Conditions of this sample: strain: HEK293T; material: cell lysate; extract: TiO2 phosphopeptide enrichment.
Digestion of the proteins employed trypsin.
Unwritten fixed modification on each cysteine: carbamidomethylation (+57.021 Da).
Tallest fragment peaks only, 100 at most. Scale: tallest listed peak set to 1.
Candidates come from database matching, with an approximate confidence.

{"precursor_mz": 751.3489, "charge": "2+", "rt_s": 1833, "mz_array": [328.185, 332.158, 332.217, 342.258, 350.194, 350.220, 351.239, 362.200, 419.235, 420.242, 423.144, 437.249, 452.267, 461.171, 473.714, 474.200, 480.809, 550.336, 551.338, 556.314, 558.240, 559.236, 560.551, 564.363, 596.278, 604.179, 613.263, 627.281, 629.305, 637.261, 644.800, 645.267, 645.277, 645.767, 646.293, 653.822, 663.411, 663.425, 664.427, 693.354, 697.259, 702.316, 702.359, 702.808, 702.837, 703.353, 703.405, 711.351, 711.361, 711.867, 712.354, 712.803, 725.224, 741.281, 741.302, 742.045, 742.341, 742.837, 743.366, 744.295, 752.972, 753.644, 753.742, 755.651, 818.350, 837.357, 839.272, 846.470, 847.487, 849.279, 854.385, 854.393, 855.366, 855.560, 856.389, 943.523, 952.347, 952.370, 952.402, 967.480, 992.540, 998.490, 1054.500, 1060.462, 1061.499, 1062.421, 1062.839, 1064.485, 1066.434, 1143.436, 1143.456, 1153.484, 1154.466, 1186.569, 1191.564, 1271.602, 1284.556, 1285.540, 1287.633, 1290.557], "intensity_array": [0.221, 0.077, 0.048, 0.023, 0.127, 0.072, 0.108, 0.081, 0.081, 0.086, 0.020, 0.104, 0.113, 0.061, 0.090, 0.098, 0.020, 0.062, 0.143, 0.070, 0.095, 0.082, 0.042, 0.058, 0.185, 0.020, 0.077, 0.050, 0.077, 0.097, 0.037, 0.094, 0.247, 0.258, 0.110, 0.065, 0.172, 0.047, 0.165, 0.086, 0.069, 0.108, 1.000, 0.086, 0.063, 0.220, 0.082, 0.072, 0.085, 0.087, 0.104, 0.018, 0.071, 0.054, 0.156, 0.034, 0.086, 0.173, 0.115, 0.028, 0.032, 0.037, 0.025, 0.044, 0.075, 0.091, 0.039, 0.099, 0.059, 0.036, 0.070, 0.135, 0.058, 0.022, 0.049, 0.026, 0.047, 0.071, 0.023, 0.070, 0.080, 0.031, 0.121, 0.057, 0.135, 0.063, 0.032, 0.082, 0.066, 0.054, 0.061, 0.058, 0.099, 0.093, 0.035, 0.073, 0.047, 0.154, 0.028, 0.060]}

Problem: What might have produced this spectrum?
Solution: VIHSILNS[Phospho]PY[Phospho]AK, probability 99%

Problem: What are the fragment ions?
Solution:
mz,ion
332.217,b6++
350.220,b3
419.235,b4-H2O
437.249,b4
461.171,y3
550.336,b5
558.240,y4
596.278,y10-H3PO4++
629.305,b11-H3PO4++
645.267,y10++
663.425,b6
702.359,p-H3PO4++
725.224,y5
741.302,y6-H3PO4
742.341,p-H2O++
742.837,p-NH3++
839.272,y6
846.470,b8-H3PO4
854.385,y7-H3PO4
943.523,b9-H3PO4
952.347,y7
967.480,y8-H3PO4
1054.500,y9-H3PO4
1186.569,b10-H3PO4
1191.564,y10-H3PO4
1284.556,b10